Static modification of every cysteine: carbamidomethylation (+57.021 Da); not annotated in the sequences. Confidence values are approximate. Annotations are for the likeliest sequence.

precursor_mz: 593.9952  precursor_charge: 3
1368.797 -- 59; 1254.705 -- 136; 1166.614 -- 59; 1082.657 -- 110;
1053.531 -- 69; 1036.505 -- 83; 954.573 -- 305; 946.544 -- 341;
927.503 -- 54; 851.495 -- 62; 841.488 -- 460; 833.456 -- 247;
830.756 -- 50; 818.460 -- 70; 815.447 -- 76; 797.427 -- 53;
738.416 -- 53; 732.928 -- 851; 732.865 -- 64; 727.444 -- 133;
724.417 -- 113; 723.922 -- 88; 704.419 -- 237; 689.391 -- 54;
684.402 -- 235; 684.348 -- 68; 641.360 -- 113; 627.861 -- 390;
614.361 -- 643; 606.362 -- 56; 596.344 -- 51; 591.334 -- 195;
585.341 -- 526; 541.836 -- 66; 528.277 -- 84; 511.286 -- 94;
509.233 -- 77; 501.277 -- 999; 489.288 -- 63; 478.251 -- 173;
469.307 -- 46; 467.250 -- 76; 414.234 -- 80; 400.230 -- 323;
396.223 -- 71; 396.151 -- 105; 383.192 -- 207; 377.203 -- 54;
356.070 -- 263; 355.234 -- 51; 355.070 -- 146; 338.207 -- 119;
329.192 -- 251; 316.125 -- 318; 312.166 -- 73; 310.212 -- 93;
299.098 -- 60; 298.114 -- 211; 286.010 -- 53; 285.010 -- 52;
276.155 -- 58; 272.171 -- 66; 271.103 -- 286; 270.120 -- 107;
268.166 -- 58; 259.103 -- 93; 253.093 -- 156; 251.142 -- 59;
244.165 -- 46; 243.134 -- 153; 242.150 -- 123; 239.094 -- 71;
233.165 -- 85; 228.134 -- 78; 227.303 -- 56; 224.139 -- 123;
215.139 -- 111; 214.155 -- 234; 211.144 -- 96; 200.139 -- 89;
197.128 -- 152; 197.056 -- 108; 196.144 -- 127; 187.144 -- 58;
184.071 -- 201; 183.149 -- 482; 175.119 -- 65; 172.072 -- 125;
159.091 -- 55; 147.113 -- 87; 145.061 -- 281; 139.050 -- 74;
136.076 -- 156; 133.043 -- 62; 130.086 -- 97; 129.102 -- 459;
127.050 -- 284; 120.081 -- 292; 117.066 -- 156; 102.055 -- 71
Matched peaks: y5 at 501.277; y14^2 at 732.928; y6 at 614.361; int PI-28 at 183.149; y8 at 841.488; y12^2 at 627.861; y4 at 400.230; b4 at 316.125; y9 at 954.573; b2-18 at 127.050; b2 at 145.061; y3 at 329.192; y13^2 at 684.402; b4-18 at 298.114; int PIGD at 383.192; b3-18 at 184.071; a2 at 117.066; int LT-18 at 197.128; y12 at 1254.705; y7 at 727.444; int GN at 172.072; y14-17^2 at 724.417; int LT at 215.139; y10 at 1082.657; b5-17 at 396.151; int PI at 211.144; int PIGDK at 511.286; int SGN at 259.103; int LN-28 at 200.139; y14-18^2 at 723.922; b11-17 at 1036.505; int IGDK at 414.234; int LN at 228.134; b6-17 at 509.233; y3-17 at 312.166; y16^2 at 818.460; b11 at 1053.531; y10^2 at 541.836; y2 at 272.171; y1 at 175.119; b4-17 at 299.098; y5^2 at 251.142; b12 at 1166.614; int PIG at 268.166; int LT-28 at 187.144; y6-18 at 596.344
ID: GSGNPIGDKLNILTAGPR, probability 99%
PTMs: none
Matched intensity: 58%
Backbone bonds with an ion: 14 of 17
Precursor neutral mass: 1778.964 Da
Specificity: one end was not made by the enzyme

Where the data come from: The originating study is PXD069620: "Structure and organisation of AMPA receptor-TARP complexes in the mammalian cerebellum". Material from Sus scrofa domesticus was analysed. Sample conditions: material: cerebellar synaptosome AMPA receptor complexes; treatment: GluA4 nanobody (Nb74) pull-down. The peptides come from proteins digested with trypsin. These are HCD spectra acquired on Q Exactive Plus.